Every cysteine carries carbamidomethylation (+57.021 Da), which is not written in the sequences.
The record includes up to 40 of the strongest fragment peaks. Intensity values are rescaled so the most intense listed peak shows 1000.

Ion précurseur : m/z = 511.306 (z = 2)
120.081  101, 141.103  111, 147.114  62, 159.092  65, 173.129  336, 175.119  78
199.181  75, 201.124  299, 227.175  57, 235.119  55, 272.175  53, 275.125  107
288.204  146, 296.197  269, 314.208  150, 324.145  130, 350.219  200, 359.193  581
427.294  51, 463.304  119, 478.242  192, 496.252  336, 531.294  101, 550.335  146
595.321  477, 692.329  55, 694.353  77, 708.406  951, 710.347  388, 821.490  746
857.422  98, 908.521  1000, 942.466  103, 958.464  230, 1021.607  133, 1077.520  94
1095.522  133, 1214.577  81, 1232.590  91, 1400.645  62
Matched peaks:
147.114  y_1
173.129  a_2
199.181  internal-IL-CO
201.124  b_2
227.175  internal-IL
235.119  internal-HP
296.197  b_3-H2O
314.208  b_3
350.219  internal-LVH
359.193  y_3
427.294  b_4
463.304  internal-ILVH
478.242  y_4-H2O
496.252  y_4
595.321  y_5
708.406  y_6
821.490  y_7
908.521  y_8
1021.607  precursor
Best match: LSILVHPDK
Chance of being right: 99%
Monoisotopic mass: 1020.5968 Da | Intensity explained: 71% | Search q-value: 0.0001 | Observed mass: 1020.597 Da

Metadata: The study covers Spodoptera frugiperda and Trichoplusia ni. Conditions of this sample: strain: High Five; material: cells; extract: tryptic peptides, high pH reversed-phase prefractionated; method: MaxQuant Andromeda peak list, HCD FTMS. Protein digestion was performed with trypsin. These are deconvoluted peaks, so an ion of higher charge, the precursor included, can appear at its 1+ m/z.